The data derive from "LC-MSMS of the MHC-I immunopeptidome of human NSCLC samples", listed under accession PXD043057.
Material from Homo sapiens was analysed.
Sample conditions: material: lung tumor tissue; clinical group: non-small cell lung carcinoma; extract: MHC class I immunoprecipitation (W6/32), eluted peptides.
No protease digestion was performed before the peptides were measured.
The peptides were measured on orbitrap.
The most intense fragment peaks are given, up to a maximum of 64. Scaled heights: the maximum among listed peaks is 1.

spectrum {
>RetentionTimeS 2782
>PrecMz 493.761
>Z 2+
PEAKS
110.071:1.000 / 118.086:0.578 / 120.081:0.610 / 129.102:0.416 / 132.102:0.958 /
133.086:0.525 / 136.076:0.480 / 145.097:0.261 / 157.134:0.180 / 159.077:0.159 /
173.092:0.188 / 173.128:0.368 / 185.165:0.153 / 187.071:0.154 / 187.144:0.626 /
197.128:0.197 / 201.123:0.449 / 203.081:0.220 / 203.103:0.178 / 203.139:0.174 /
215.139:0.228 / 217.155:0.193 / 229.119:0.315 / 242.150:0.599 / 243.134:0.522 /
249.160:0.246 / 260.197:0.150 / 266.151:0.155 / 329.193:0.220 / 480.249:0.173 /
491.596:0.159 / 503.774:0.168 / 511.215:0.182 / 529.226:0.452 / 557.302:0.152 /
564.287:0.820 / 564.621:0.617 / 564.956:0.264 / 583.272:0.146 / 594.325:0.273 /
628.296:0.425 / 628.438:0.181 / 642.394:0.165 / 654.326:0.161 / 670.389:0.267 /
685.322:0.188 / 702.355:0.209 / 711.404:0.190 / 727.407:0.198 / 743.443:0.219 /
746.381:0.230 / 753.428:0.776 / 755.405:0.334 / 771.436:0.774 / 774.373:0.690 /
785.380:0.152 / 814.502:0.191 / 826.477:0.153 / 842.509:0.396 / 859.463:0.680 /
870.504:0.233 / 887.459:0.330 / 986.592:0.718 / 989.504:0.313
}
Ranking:
1. VEEGNVVQL (confidence 0.99)
Modified residues: none | Calculated mass: 985.5080 Da | Share of listed intensity explained: 18% | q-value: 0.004 | Source protein: Diacylglycerol kinase zeta (DGKZ, Q13574) | Protein positions: 408-416 | Residues whose order the peaks leave open: V1-E2, E3-N5, V7-Q8
Annotated peaks: 132.102: y1 | 242.150: y2-H2O | 243.134: y2-NH3 | 529.226: b5 | 201.123: a2 | 628.296: b6 | 229.119: b2 | 511.215: b5-H2O